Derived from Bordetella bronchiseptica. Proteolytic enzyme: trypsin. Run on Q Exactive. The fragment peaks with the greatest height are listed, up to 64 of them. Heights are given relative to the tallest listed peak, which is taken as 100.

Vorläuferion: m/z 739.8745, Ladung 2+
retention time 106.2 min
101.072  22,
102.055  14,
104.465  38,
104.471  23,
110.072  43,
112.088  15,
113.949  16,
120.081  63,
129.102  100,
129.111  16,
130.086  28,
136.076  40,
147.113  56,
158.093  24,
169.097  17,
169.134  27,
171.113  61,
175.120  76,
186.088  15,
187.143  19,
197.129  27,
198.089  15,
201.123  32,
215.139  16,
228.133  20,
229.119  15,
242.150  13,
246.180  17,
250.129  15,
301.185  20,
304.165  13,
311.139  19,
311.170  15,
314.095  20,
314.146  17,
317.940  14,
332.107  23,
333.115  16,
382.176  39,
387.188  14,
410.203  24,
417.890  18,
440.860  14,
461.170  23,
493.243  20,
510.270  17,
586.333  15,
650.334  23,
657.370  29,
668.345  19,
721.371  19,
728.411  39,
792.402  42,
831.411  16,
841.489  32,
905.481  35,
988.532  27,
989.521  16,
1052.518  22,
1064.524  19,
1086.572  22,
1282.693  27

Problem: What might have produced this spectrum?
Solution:
- LGANAM[Oxidation]LAASM[Oxidation]AVAR | very high

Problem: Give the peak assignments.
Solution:
112.088	R-NH3 immonium
158.093	y1-NH3
171.113	b2
175.120	y1
242.150	b3
314.146	GANA internal
410.203	b5-NH3
510.270	b6-CH4SO
586.333	y6-CH4SO
650.334	y6
657.370	y7-CH4SO
721.371	y7
728.411	y8-CH4SO
792.402	y8
841.489	y9-CH4SO
905.481	y9
988.532	y10-CH4SO
1052.518	y10

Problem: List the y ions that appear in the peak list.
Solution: y1, y6, y7, y8, y9 and y10.

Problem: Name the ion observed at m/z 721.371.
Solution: That's y7 at m/z 721.371, in other words the last 7 residues (ASMAVAR), charge 1+.

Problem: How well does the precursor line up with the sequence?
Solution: Error in ppm: -2.5 (calculated m/z 739.8763).